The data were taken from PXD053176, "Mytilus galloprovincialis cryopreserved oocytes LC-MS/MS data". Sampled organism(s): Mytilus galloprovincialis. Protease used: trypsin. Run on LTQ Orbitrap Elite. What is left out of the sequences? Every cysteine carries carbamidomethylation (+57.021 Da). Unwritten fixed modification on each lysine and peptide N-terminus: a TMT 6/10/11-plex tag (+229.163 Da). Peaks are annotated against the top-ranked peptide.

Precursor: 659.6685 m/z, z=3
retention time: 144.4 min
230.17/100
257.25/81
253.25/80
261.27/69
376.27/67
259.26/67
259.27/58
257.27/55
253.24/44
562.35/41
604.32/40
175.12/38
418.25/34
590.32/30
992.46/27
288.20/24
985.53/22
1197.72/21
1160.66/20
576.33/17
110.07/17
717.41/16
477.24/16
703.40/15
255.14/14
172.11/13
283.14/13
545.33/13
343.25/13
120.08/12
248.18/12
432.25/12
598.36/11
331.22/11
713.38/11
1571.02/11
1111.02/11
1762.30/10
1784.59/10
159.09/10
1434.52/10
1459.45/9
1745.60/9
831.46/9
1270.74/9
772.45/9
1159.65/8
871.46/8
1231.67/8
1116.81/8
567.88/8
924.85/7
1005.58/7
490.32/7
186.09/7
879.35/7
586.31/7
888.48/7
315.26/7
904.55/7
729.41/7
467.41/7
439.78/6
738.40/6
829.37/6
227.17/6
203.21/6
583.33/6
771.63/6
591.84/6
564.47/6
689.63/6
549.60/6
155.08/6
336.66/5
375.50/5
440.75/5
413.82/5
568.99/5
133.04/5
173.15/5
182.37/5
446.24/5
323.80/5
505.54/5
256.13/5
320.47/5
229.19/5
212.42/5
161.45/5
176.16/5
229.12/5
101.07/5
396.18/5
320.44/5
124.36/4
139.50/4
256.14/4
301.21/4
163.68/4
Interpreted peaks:
175.12	y1+ +R
477.24	y4+ +SSQ
590.32	y5+ +L
703.40	y6+ +I
831.46	y7+ +Q
888.48	y8+ +G
985.53	y9+ +P
549.60	y14+++
331.22	b1+ +T
418.25	b2+ +S
604.32	b3+ +W
717.41	b4+ +I
992.46	b6+ +CD
871.46	y8-NH3+
586.31	b3-H2O+
576.33	a3+
101.07	Q immonium
133.04	C(cam) immonium
159.09	W immonium
230.17	tag ion
First choice: TSWICDPGQILSSQR [99%]
Modified residues: only the fixed ones
Theoretical neutral mass: 1975.9989 Da
Precursor error: -7.7 ppm
Backbone bonds with an ion: 11 of 14
Precursor neutral mass: 1975.984 Da